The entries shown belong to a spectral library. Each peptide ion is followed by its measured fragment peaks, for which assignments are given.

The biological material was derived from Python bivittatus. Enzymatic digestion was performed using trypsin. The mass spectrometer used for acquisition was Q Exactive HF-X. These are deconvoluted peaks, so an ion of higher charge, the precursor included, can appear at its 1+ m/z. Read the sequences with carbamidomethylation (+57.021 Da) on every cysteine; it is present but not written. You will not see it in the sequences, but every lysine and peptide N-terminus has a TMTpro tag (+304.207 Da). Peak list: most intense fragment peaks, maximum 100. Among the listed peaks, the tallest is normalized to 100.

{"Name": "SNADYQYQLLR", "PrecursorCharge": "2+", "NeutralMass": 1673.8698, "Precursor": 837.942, "mz": [110.072, 116.071, 136.076, 141.102, 157.108, 158.092, 169.097, 173.150, 175.119, 178.166, 179.169, 181.097, 228.098, 230.170, 232.177, 233.180, 246.108, 248.194, 256.129, 271.176, 288.203, 292.129, 305.214, 323.225, 341.145, 362.236, 364.251, 370.171, 384.260, 388.287, 392.246, 401.286, 404.280, 418.298, 419.257, 428.212, 433.272, 451.320, 467.225, 485.235, 492.239, 495.274, 504.309, 506.289, 522.357, 529.345, 534.288, 538.263, 549.331, 556.273, 573.772, 577.327, 579.378, 593.394, 606.321, 607.364, 608.358, 609.332, 632.366, 650.416, 677.357, 692.353, 692.406, 702.378, 746.410, 751.464, 794.467, 802.470, 806.471, 808.484, 820.485, 831.497, 855.417, 859.495, 871.391, 872.441, 892.510, 966.500, 972.579, 983.470, 983.535, 1006.584, 1097.553, 1146.539, 1169.592, 1266.605, 1274.594, 1283.637, 1370.663, 1410.843, 1442.697, 1445.712, 1496.713, 1500.732, 1513.735, 1518.752, 1542.728, 1546.740, 1656.847, 1674.876], "intensity": [3, 1, 8, 1, 1, 2, 1, 2, 15, 1, 3, 2, 1, 20, 5, 11, 1, 2, 1, 2, 4, 4, 16, 7, 1, 2, 2, 2, 2, 7, 4, 2, 2, 2, 2, 2, 1, 47, 1, 2, 1, 1, 1, 3, 27, 2, 6, 1, 1, 2, 2, 3, 1, 7, 6, 1, 3, 7, 2, 17, 3, 16, 3, 3, 8, 4, 2, 2, 2, 1, 16, 2, 5, 11, 1, 1, 2, 2, 10, 8, 39, 6, 5, 3, 3, 2, 5, 6, 5, 2, 4, 5, 11, 14, 63, 100, 4, 5, 6, 94], "ion": ["", "", "immonium Y", "", "y1-H2O", "y1-NH3", "", "", "y1", "", "", "", "", "", "", "", "", "", "", "y2-NH3", "y2", "", "intact tag", "", "", "", "a1", "", "y3-NH3", "", "b1", "y3", "", "", "", "", "", "", "", "", "", "", "", "b2", "", "y4", "", "", "a3", "", "", "b3", "", "", "", "", "", "", "", "", "", "b4", "y5", "", "", "", "", "", "", "", "", "", "b5", "", "", "", "", "y7-NH3", "", "b6", "y7", "", "", "b7", "y9", "y10-NH3", "b8", "y10", "b9-NH3", "", "", "", "", "", "", "", "", "", "", "prec"]}
P(correct): 0.99

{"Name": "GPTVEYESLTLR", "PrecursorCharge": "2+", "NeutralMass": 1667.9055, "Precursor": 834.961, "mz": [136.076, 158.092, 175.119, 215.139, 230.170, 233.180, 271.176, 288.203, 305.214, 323.225, 334.240, 362.236, 372.224, 389.250, 451.320, 502.334, 560.336, 589.367, 631.410, 659.404, 718.408, 788.447, 837.491, 881.473, 951.511, 1010.516, 1080.553, 1109.585, 1149.574, 1167.586, 1210.634, 1262.656, 1307.684, 1364.705, 1381.716, 1421.726, 1436.738, 1439.750, 1452.747, 1463.750, 1468.763, 1490.755, 1495.770, 1507.774, 1512.790, 1536.770, 1540.785, 1624.883, 1650.899, 1668.911], "intensity": [4, 2, 9, 1, 5, 2, 2, 2, 4, 1, 1, 9, 1, 1, 2, 1, 2, 9, 2, 5, 2, 10, 2, 8, 5, 4, 4, 2, 3, 3, 1, 2, 11, 6, 2, 1, 3, 5, 1, 3, 5, 5, 12, 44, 86, 3, 5, 4, 4, 100], "ion": ["immonium Y", "y1-NH3", "y1", "", "", "", "y2-NH3", "y2", "intact tag", "", "a1", "b1", "y3-NH3", "y3", "", "y4", "b3", "y5", "a4", "b4", "y6", "b5", "", "y7", "b6", "y8", "b7", "y9", "b8-H2O", "b8", "y10", "b9-H2O", "y11", "", "b10", "", "", "", "", "", "", "", "", "", "", "", "", "", "", "prec"]}
P(correct): 0.99

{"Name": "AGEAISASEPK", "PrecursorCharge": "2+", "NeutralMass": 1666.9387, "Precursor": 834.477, "mz": [230.170, 232.177, 233.180, 305.214, 319.210, 348.256, 376.251, 388.234, 388.288, 393.253, 433.273, 451.320, 534.321, 547.370, 548.373, 562.316, 605.357, 633.353, 659.405, 677.415, 718.441, 746.437, 764.447, 767.398, 815.460, 836.486, 886.495, 904.506, 922.516, 973.528, 991.538, 1035.600, 1092.585, 1102.569, 1106.637, 1120.580, 1137.583, 1235.665, 1292.702, 1363.739, 1435.770, 1438.782, 1488.794, 1493.811, 1506.807, 1511.823, 1649.935, 1667.946], "intensity": [11, 2, 4, 7, 1, 3, 14, 1, 2, 2, 4, 5, 2, 1, 69, 14, 2, 21, 4, 4, 4, 22, 11, 1, 3, 1, 6, 9, 17, 2, 10, 5, 4, 8, 4, 23, 1, 1, 5, 3, 2, 3, 2, 6, 21, 45, 7, 100], "ion": ["", "", "", "intact tag", "", "a1", "b1", "", "", "", "b2", "y1", "a3", "", "y2", "b3", "a4", "b4", "y3-H2O", "y3", "a5", "b5", "y4", "", "b6-H2O", "", "b7-H2O", "b7", "y6", "b8-H2O", "b8", "y7", "a9", "b9-H2O", "y8", "b9", "", "", "y10", "", "", "", "", "", "", "", "", "prec"]}
P(correct): 0.99

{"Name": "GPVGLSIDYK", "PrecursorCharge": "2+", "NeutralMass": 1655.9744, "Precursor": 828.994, "mz": [110.072, 120.081, 136.076, 159.092, 169.133, 173.150, 175.119, 179.170, 185.165, 213.160, 219.147, 220.150, 221.128, 230.170, 232.177, 233.180, 235.107, 249.123, 249.160, 258.160, 277.154, 286.155, 288.203, 305.214, 317.186, 323.225, 334.241, 344.197, 350.135, 350.209, 362.207, 362.235, 366.215, 367.219, 388.289, 399.239, 404.283, 418.299, 425.262, 433.279, 443.265, 451.320, 461.275, 463.217, 463.291, 482.245, 530.362, 540.288, 553.282, 558.357, 590.773, 599.285, 606.341, 614.381, 645.425, 647.355, 669.331, 700.468, 716.347, 724.411, 728.462, 729.411, 797.488, 798.373, 815.494, 842.495, 883.469, 888.486, 895.391, 900.583, 910.570, 912.417, 928.580, 929.526, 939.496, 994.460, 1011.485, 1022.451, 1043.606, 1099.632, 1139.629, 1178.670, 1179.552, 1180.537, 1197.565, 1206.670, 1271.696, 1295.753, 1296.630, 1352.773, 1409.714, 1424.806, 1427.821, 1478.825, 1482.847, 1484.841, 1495.844, 1500.860, 1638.974, 1656.980], "intensity": [6, 7, 5, 7, 1, 2, 8, 2, 5, 1, 2, 4, 29, 17, 3, 10, 1, 52, 3, 5, 4, 5, 3, 14, 2, 8, 2, 2, 2, 2, 27, 19, 3, 9, 5, 2, 2, 2, 19, 2, 1, 21, 3, 3, 1, 2, 8, 4, 3, 13, 2, 2, 5, 39, 2, 2, 4, 5, 2, 2, 12, 13, 2, 4, 11, 5, 1, 2, 4, 2, 4, 21, 4, 13, 1, 1, 26, 3, 29, 14, 2, 1, 2, 3, 41, 5, 2, 8, 14, 5, 5, 4, 7, 4, 2, 2, 38, 61, 3, 100], "ion": ["", "", "immonium Y", "", "", "", "", "", "", "", "", "", "", "", "", "", "", "", "", "", "", "", "", "intact tag", "", "", "a1", "", "", "", "", "b1", "", "", "", "", "", "", "", "", "", "y1", "", "", "", "", "a3", "", "", "b3", "", "", "", "y2", "", "", "", "a5", "", "", "b5", "y3", "b6-H2O", "", "b6", "y4", "", "", "", "a7", "b7-H2O", "", "b7", "y5", "", "", "", "", "b8", "y7", "", "a9", "", "", "", "b9", "", "y9", "", "", "", "", "", "", "", "", "", "", "", "prec"]}
P(correct): 0.99

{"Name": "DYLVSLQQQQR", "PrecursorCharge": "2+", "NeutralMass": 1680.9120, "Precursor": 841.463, "mz": [110.072, 136.076, 158.093, 174.160, 175.119, 230.170, 232.177, 233.180, 240.098, 257.124, 286.151, 303.178, 305.214, 323.225, 348.257, 368.156, 376.252, 420.242, 431.236, 442.273, 451.320, 522.357, 555.310, 559.295, 583.305, 668.393, 687.354, 696.389, 792.511, 795.458, 800.438, 832.461, 864.479, 882.490, 887.470, 977.563, 986.538, 995.574, 1099.623, 1228.612, 1251.693, 1262.686, 1377.714, 1449.749, 1452.756, 1503.757, 1508.777, 1520.782, 1525.799, 1550.784, 1554.792, 1585.020, 1624.135, 1664.897, 1681.920, 2245.257], "intensity": [2, 2, 1, 2, 7, 5, 1, 3, 1, 2, 2, 1, 4, 5, 1, 1, 1, 13, 2, 1, 3, 1, 2, 2, 6, 2, 2, 9, 1, 8, 2, 2, 3, 4, 9, 2, 7, 2, 5, 2, 1, 24, 3, 3, 3, 4, 10, 48, 67, 5, 3, 1, 1, 3, 100, 2], "ion": ["", "immonium Y", "y1-NH3", "", "y1", "", "", "", "", "", "y2-NH3", "y2", "intact tag", "", "", "", "", "b1", "y3", "", "", "", "a2", "y4", "b2", "a3", "y5", "b3", "", "b4", "y6", "prec-H2O 2+", "b5-H2O", "b5", "y7", "b6-H2O", "y8", "b6", "y9", "", "b8", "y10", "", "", "", "", "", "", "", "", "", "", "", "", "prec", ""]}
P(correct): 0.99